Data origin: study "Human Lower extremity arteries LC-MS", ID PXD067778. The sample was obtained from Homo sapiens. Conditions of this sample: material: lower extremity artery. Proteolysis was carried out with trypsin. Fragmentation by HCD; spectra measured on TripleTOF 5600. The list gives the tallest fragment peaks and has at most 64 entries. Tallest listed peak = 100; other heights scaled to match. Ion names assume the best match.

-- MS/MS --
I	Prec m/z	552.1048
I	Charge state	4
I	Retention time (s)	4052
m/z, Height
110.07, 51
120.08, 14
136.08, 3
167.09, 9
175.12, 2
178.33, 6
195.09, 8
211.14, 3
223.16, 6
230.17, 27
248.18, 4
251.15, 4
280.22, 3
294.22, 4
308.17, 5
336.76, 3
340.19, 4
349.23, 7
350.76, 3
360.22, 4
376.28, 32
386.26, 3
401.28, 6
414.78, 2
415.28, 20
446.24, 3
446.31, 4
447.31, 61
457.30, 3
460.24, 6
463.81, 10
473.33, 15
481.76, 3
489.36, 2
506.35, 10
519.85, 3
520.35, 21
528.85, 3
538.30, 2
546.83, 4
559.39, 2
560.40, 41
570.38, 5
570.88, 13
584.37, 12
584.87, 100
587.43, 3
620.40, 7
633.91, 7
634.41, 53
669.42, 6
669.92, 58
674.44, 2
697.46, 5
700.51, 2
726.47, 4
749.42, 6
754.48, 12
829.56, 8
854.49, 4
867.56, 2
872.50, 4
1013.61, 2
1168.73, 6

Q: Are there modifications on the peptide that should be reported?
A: Yes, specifically a TMT 6/10/11-plex tag on the N-terminus, a TMT 6/10/11-plex tag on K1 and a TMT 6/10/11-plex tag on K14.

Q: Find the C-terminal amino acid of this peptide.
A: It is lysine (K).

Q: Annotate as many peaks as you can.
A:
m/z 376.28: y1+ +K(+229.16)
m/z 447.31: y2+ +A
m/z 560.40: y3+ +L
m/z 697.46: y4+ +H
m/z 349.23: y4++
m/z 754.48: y5+ +G
m/z 867.56: y6+ +L
m/z 587.43: b1+ +(+229.16)-K(+229.16)
m/z 294.22: b1++
m/z 700.51: b2+ +I
m/z 350.76: b2++
m/z 829.56: b3+ +E
m/z 415.28: b3++
m/z 463.81: b4++ +P
m/z 520.35: b5++ +L
m/z 1168.73: b6+ +E
m/z 584.87: b6++
m/z 634.41: b7++ +V
m/z 669.92: b8++ +A
m/z 726.47: b9++ +L
m/z 167.09: int GH-CO
m/z 195.09: int GH
m/z 211.14: int PL
m/z 223.16: int HL-CO
m/z 251.15: int HL
m/z 308.17: int LGH
m/z 340.19: int IEP
m/z 110.07: H immonium
m/z 230.17: tag ion

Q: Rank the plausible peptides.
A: (+229.16)-K(+229.16)IEPLEVALGHLAK(+229.16)
Match probability: 99%

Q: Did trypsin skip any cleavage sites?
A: The missed-cleavage count is 1, with no cut after K1.

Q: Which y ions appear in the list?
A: y1, y2, y3, y4, y5 and y6.

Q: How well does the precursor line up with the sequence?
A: We calculate m/z 552.1039, so the error is +1.6 ppm.